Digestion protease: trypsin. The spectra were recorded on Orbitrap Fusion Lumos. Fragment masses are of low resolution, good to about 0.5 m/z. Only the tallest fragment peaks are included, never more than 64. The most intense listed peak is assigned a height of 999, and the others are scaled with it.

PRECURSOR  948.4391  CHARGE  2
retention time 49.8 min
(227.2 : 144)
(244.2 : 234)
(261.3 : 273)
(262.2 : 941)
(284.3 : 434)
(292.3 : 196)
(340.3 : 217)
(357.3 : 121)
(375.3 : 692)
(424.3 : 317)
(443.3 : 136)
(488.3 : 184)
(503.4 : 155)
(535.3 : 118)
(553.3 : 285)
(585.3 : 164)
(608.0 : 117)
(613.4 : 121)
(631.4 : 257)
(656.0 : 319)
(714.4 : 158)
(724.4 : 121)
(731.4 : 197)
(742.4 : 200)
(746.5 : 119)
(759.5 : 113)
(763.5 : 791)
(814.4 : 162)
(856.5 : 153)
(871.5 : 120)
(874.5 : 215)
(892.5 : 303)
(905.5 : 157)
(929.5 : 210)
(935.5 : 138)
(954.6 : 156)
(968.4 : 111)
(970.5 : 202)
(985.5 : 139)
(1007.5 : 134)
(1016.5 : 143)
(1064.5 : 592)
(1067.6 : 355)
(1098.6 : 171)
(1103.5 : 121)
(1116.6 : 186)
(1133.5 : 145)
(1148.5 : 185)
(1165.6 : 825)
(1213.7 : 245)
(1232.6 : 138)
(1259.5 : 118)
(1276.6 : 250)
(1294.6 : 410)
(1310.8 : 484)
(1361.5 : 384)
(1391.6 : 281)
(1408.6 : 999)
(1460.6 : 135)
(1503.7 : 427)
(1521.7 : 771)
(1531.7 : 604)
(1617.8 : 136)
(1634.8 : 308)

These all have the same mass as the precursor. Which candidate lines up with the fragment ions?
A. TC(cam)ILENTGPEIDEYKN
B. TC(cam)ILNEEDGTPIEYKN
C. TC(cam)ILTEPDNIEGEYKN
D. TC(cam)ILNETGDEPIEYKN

The answer is D.

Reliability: secure
Ions assigned:
  244.2 y(2)-NH3 or b(2)-H2O
  261.3 y(2)
  262.2 b(2)
  357.3 b(3)-H2O
  375.3 b(3)
  424.3 y(3)
  488.3 b(4)
  535.3 y(4)-H2O
  553.3 y(4)
  585.3 b(5)-NH3
  714.4 b(6)-NH3
  731.4 b(6)
  746.5 y(6)-NH3
  763.5 y(6)
  814.4 b(7)-H2O
  871.5 b(8)-H2O
  874.5 y(7)-H2O
  892.5 y(7)
  1007.5 y(8)
  1064.5 y(9)
  1116.6 b(10)-NH3
  1133.5 b(10)
  1148.5 y(10)-NH3
  1165.6 y(10)
  1276.6 y(11)-H2O
  1294.6 y(11)
  1391.6 y(12)-NH3
  1408.6 y(12)
  1521.7 y(13)
  1617.8 b(14)-H2O or y(14)-NH3
  1634.8 y(14)